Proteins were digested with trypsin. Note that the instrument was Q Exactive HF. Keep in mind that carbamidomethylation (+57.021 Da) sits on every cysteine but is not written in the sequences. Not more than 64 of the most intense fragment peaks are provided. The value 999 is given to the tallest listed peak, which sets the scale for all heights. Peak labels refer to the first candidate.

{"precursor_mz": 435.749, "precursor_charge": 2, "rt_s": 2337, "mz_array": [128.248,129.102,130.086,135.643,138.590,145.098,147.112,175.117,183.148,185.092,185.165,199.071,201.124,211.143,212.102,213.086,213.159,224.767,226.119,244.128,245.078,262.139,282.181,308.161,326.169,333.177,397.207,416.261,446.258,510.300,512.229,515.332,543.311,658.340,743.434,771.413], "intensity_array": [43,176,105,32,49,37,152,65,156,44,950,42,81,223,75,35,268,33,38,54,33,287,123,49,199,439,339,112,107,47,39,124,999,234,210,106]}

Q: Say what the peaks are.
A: y1-H2O = 129.102, y1-NH3 = 130.086, y1 = 147.112, internal PL-CO = 183.148, internal DP-CO = 185.092, a2 = 185.165, internal PL = 211.143, internal DP = 213.086, b2 = 213.159, y2-H2O = 244.128, y2 = 262.139, internal PLA = 282.181, internal LDP = 326.169, y3 = 333.177, internal DPLA = 397.207, y4 = 446.258, y5 = 543.311, y6 = 658.340, y7 = 771.413

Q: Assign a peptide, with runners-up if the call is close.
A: VLDPLADK [almost certain]

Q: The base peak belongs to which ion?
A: The ion at m/z 543.311 is y5, corresponding to the last 5 residues (PLADK), charge 1+.